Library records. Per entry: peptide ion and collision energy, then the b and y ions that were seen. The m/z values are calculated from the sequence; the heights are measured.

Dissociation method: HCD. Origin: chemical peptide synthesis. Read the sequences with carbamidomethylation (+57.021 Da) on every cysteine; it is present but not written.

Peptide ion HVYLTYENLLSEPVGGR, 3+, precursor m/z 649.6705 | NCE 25
{237.135, 4%} b2+,
{243.145, 10%} y5++,
{289.162, 6%} y3+,
{388.230, 2%} y4+,
{400.198, 2%} b3+,
{407.725, 4%} y8++,
{453.721, 11%} b7++,
{485.283, 65%} y5+,
{510.743, 18%} b8++,
{513.282, 6%} b4+,
{567.285, 34%} b9++,
{614.326, 33%} y6+,
{623.827, 4%} b10++,
{667.341, 3%} y12++,
{701.358, 100%} y7+,
{777.393, 12%} b6+,
{814.442, 45%} y8+,
{906.436, 14%} b7+,
{927.526, 3%} y9+,
{1020.479, 40%} b8+,
{1041.569, 3%} y10+,
{1133.563, 23%} b9+,
{1246.647, 2%} b10+

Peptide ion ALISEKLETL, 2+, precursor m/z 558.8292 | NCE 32
{132.102, 31%} y1+,
{185.128, 84%} b2+,
{233.150, 37%} y2+,
{298.213, 12%} b3+,
{385.245, 4%} b4+,
{466.769, 3%} y8++,
{514.287, 3%} b5+,
{603.371, 25%} y5+,
{732.414, 21%} y6+,
{755.466, 6%} b7+,
{819.446, 100%} y7+,
{884.509, 14%} b8+,
{932.530, 44%} y8+

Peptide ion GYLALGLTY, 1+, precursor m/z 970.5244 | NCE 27
{182.081, 1%} y1+,
{221.092, 9%} b2+,
{283.129, 26%} y2+,
{334.176, 70%} b3+,
{396.213, 3%} y3+,
{405.213, 100%} b4+,
{453.234, 3%} y4+,
{518.297, 32%} b5+,
{566.318, 19%} y5+,
{575.319, 87%} b6+,
{637.356, 9%} y6+,
{688.403, 34%} b7+,
{750.440, 3%} y7+,
{789.451, 18%} b8+

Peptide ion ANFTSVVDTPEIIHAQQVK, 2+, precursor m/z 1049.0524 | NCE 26
{186.087, 8%} b2+,
{246.181, 4%} y2+,
{333.156, 10%} b3+,
{374.240, 4%} y3+,
{434.203, 8%} b4+,
{502.298, 4%} y4+,
{521.235, 6%} b5+,
{573.336, 14%} y5+,
{620.304, 18%} b6+,
{632.356, 2%} y11++,
{710.394, 27%} y6+,
{719.372, 16%} b7+,
{739.404, 8%} y13++,
{788.938, 8%} y14++,
{823.478, 16%} y7+,
{832.454, 12%} y15++,
{834.399, 12%} b8+,
{882.978, 22%} y16++,
{935.447, 20%} b9+,
{936.562, 8%} y8+,
{956.512, 16%} y17++,
{976.000, 8%} b18++,
{1162.658, 100%} y10+,
{1263.706, 53%} y11+,
{1378.733, 69%} y12+,
{1477.801, 73%} y13+,
{1524.769, 4%} b14+,
{1576.869, 12%} y14+,
{1663.901, 10%} y15+,
{1764.949, 2%} y16+